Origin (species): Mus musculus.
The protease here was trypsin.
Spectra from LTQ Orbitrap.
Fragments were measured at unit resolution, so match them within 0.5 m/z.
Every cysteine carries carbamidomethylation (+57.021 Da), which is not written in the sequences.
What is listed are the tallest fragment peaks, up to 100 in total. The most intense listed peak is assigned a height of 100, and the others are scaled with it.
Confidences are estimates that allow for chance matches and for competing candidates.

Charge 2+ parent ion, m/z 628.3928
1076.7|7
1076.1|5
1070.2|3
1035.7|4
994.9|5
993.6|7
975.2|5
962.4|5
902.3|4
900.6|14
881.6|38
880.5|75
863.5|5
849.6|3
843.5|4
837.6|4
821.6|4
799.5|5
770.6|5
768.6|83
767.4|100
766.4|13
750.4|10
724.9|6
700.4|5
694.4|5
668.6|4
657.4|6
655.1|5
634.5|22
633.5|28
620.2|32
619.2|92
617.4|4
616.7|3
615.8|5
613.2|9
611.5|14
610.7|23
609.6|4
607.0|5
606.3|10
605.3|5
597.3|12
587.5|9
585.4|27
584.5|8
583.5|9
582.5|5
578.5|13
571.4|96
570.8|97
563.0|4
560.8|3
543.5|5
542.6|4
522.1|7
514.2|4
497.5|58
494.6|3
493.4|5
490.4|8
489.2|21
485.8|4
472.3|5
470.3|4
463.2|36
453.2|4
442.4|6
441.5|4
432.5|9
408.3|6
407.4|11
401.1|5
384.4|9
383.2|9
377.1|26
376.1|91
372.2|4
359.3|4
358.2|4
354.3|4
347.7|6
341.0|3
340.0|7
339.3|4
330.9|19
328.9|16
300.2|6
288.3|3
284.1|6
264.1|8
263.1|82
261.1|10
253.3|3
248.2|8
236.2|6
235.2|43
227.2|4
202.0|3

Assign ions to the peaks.
| m/z | ion |
|---|---|
| 407.4 | y(3) +LLR(+6) |
| 633.5 | y(5) +PE |
| 767.4 | y(6) +K(+6) |
| 384.4 | y(6) 2+ |
| 880.5 | y(7) +L |
| 993.6 | y(8) +L |
| 497.5 | y(8) 2+ |
| 570.8 | y(9) 2+ +F |
| 263.1 | b(2) +DF |
| 376.1 | b(3) +L |
| 489.2 | b(4) +L |
| 750.4 | y(6)-NH3 |
| 863.5 | y(7)-NH3 |
| 358.2 | b(3)-H2O |
| 605.3 | b(5)-H2O |
| 606.3 | b(5)-NH3 |
| 619.2 | precursor-H2O 2+ |
| 377.1 | b(3) isotope |
| 490.4 | b(4) isotope |
| 881.6 | y(7) isotope |

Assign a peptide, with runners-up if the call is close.
DFLLK(+6)PELLR(+6) (secure)

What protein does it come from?
ATP-dependent RNA helicase DDX39A (Ddx39a, Q8VDW0), residues 48 to 57; number of other genes with the same peptide: 1.

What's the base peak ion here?
m/z 767.4 is identified as y(6), representing the last 6 residues (KPELLR), charge 1+.

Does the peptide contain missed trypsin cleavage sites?
The peptide contains none.

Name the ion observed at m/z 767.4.
m/z 767.4 represents y(6), namely the last 6 residues (KPELLR), charge 1+.